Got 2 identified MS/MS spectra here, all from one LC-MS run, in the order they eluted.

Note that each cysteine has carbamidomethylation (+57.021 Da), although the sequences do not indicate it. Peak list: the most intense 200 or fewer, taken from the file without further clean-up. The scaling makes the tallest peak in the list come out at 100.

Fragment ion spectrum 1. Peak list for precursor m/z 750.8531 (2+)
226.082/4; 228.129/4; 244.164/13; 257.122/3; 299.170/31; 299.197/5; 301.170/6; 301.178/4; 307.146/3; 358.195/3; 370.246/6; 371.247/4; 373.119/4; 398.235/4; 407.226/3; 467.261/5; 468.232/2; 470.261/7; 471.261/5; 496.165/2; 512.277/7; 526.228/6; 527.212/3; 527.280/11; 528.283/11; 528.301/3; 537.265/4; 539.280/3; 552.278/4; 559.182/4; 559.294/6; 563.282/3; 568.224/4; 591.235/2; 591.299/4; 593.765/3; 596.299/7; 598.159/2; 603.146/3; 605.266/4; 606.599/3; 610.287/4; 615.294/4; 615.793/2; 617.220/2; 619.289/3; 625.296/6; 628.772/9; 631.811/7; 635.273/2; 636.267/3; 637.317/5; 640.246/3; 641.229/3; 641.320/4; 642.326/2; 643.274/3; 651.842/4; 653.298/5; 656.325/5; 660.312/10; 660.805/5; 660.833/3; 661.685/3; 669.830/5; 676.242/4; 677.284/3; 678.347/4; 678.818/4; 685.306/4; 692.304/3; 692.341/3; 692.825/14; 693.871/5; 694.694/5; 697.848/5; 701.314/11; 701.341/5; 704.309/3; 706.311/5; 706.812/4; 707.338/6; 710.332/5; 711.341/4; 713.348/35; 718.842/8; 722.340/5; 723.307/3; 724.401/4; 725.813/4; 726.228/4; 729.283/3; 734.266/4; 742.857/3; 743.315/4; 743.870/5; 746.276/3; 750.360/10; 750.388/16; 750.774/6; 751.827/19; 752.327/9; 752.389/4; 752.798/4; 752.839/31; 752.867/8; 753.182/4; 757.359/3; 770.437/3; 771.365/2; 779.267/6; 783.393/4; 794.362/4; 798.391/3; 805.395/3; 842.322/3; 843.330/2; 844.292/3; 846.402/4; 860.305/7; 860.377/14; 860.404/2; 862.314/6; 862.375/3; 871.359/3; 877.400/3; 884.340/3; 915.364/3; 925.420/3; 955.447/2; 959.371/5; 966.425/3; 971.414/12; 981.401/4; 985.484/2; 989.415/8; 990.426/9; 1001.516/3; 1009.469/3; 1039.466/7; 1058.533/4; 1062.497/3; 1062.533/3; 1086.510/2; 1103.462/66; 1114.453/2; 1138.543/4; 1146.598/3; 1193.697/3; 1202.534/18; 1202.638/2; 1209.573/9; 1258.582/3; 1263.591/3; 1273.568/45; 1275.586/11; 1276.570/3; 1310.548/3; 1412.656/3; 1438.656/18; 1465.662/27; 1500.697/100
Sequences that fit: {"VQAVNEM(+15.99)GEGPEPK": "99%"}
Modifications: oxidation on M7
Theoretical neutral mass: 1499.6926 Da
Intensity explained: 40%
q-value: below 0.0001
Labelled peaks: 228.129 is b2; 244.164 is y2; 299.170 is b3; 370.246 is a4; 398.235 is b4; 470.261 is y4; 512.277 is b5; 527.280 is y5; 628.772 is y12-NH3^2; 641.320 is b6; 642.326 is b6 13C; 656.325 is y6; 692.304 is y13-H2O^2; 701.314 is y13^2; 713.348 is y7; 860.377 is y8; 925.420 is y9-CH4SO; 971.414 is y9-H2O; 989.415 is y9; 990.426 is y9 13C; 1039.466 is y10-CH4SO; 1103.462 is y10; 1202.534 is y11; 1209.573 is y12-CH4SO; 1273.568 is y12; 1500.697 is parent

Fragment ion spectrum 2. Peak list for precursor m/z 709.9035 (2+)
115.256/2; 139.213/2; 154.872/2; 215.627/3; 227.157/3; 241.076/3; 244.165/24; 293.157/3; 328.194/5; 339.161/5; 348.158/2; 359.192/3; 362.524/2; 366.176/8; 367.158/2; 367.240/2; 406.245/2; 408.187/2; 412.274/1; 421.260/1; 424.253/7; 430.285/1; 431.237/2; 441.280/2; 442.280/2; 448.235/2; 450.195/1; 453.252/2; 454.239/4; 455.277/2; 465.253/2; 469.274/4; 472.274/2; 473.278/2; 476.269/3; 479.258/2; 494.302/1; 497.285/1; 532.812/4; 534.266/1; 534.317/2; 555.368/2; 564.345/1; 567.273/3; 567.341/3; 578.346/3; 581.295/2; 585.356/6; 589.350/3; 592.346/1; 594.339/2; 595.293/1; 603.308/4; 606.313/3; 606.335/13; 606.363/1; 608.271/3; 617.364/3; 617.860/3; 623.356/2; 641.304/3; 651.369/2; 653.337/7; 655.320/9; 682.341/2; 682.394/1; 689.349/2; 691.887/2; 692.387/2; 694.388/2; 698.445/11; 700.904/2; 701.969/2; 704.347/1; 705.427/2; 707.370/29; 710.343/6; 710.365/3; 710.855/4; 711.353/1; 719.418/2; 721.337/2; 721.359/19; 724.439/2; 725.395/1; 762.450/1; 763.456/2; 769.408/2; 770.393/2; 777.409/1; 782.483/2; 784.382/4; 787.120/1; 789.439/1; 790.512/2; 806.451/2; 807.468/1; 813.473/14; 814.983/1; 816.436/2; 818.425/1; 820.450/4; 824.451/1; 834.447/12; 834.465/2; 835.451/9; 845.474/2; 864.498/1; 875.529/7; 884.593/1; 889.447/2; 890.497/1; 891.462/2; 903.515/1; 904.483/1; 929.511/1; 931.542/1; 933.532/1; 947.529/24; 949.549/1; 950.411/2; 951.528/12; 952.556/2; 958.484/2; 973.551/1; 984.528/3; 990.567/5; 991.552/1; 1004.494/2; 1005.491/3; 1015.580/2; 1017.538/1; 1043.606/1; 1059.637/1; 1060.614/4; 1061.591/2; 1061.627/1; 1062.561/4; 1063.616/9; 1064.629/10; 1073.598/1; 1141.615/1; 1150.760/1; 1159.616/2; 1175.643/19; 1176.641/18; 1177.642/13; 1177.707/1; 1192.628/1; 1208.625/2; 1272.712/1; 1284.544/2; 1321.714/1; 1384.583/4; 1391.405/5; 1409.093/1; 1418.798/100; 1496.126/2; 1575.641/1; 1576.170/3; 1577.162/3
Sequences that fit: {"GQGLLHDLILDPK": "99%"}
Modifications: none
Theoretical neutral mass: 1417.7929 Da
Intensity explained: 51%
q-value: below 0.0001
Labelled peaks: 244.165 is y2; 339.161 is b4-NH3; 359.192 is y3; 366.176 is internal LHD; 441.280 is a5; 469.274 is b5; 472.274 is y4; 479.258 is internal LLHD; 567.341 is y5-H2O; 585.356 is y5; 606.335 is b6; 617.364 is y11^2; 698.445 is y6; 700.904 is parent-H2O^2; 721.359 is b7; 806.451 is a8; 813.473 is y7; 816.436 is b8-H2O; 834.447 is b8; 835.451 is b8 13C; 929.511 is b9-H2O; 947.529 is b9; 1060.614 is b10; 1061.627 is b10 13C; 1063.616 is y9; 1175.643 is b11; 1176.641 is b11 13C; 1177.642 is b11 13C2; 1418.798 is parent

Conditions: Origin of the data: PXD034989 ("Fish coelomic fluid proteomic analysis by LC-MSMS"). Digestion was done with trypsin. Which instrument? timsTOF Pro.